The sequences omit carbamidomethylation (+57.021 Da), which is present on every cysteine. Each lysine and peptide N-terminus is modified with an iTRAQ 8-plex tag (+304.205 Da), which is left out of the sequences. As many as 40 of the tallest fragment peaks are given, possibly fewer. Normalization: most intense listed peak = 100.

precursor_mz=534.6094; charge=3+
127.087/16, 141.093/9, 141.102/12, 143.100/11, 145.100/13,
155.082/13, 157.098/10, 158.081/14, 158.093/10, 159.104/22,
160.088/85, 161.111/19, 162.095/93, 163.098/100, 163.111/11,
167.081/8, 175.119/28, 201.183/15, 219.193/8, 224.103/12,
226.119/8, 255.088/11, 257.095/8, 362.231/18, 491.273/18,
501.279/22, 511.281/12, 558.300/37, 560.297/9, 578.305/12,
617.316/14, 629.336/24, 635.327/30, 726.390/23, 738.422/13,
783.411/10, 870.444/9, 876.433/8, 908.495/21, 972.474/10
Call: GESGPSGPAGPTGAR [99%]
Theoretical neutral mass: 1600.8112 Da | Precursor mass error: -3.0 ppm | Matched intensity: 34% | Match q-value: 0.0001 | Protein match: Collagen alpha-1(I) chain (COL1A1, P02452) | Residues: 782-796
Labelled peaks: y1-NH3+ = 158.093; y1+ = 175.119; int(GPA) = 226.119; b1+ = 362.231; b2+ = 491.273; y5+ = 501.279; y6+ = 558.300; b3-H2O+ = 560.297; b3+ = 578.305; b4-H2O+ = 617.316; y7+ = 629.336; b4+ = 635.327; y8+ = 726.390; y9+ = 783.411; y10+ = 870.444; b7+ = 876.433

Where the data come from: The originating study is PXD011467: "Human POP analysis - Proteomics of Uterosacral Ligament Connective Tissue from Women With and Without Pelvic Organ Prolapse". The sample was taken from Homo sapiens. Conditions of this sample: material: uterosacral ligament connective tissue. Protease used: trypsin. Run on Q Exactive.